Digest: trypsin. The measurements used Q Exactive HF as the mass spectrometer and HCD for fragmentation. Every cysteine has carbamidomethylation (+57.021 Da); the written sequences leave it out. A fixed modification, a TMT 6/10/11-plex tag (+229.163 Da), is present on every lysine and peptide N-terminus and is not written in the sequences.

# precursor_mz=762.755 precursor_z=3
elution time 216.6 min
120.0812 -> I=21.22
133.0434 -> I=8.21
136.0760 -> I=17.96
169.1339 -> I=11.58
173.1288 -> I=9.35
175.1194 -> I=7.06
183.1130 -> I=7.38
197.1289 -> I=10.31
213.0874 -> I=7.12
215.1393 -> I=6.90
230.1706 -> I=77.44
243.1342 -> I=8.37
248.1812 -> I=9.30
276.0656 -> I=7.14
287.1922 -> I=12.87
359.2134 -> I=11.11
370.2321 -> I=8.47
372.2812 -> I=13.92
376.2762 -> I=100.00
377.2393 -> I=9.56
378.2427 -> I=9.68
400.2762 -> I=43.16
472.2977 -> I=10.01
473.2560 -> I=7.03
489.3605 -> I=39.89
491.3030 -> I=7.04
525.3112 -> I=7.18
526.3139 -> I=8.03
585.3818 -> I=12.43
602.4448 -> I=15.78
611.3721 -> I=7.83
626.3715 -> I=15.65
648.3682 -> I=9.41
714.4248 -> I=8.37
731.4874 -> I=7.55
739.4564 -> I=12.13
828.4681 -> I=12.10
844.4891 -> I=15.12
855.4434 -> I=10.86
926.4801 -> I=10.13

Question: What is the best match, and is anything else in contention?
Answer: GIPNEDACDQLIELIK (0.99)

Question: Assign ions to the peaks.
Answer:
133.04	imm. C(cam)
215.14	internal-IE-CO
230.17	whole tag
243.13	internal-IE
276.07	internal-CD
287.19	b1
372.28	a2
376.28	y1
400.28	b2
489.36	y2
602.44	y3
611.37	b4
731.49	y4
855.44	b6
926.48	b7

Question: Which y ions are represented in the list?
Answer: y1, y2, y3 and y4.

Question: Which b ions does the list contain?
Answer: b1, b2, b4, b6 and b7.